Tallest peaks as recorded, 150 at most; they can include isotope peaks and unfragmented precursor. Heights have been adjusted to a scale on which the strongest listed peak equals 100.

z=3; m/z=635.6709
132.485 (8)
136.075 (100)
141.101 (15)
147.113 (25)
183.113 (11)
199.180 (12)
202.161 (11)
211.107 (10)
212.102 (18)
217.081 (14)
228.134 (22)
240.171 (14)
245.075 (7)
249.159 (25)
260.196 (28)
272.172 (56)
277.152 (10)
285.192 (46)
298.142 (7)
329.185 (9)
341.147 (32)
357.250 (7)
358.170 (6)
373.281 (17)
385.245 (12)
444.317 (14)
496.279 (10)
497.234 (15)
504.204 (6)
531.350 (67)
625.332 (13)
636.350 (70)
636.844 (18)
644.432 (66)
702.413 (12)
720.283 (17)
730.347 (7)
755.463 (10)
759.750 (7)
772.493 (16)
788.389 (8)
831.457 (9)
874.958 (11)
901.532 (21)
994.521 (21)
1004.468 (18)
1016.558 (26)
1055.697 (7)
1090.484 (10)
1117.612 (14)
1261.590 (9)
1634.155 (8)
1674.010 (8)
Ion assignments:
* 147.11 = y1
* 260.20 = y2
* 373.28 = y3
* 444.32 = y4
* 531.35 = y5
* 644.43 = y6
* 772.49 = y7
* 901.53 = y8
* 1016.56 = y9
* 1117.61 = y10
* 874.96 = y15^2
* 285.19 = b2
* 625.33 = b5
* 788.39 = b6
* 1004.47 = b8
* 755.46 = y7-NH3
* 183.11 = b3-NH3^2
* 212.10 = PN internal
* 217.08 = TD internal
* 245.08 = DE internal
* 341.15 = PNE internal
* 385.25 = LSAL internal
* 720.28 = PNEYTD internal
* 136.08 = imm(Y)
Peptide: [Carbamidomethyl]-VKPNEYTDEQLSALIK
Confidence in the match: favoured, 80%
Runners-up: other (outside chance, 20%)

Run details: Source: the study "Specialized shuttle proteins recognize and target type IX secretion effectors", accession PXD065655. The sample comes from Flavobacterium johnsoniae. Sample details: strain: CJ1827 (streptomycin-resistant derivative of ATCC 17061); material: cell lysate; medium: Casitone Yeast Extract (CYE); extract: anti-GFP co-immunoprecipitation after DSSO cross-linking. The digesting enzyme was trypsin. Mass spectrometer: Q Exactive Plus. Multiply charged fragments may be listed at their singly charged m/z, since the data were charge-deconvoluted.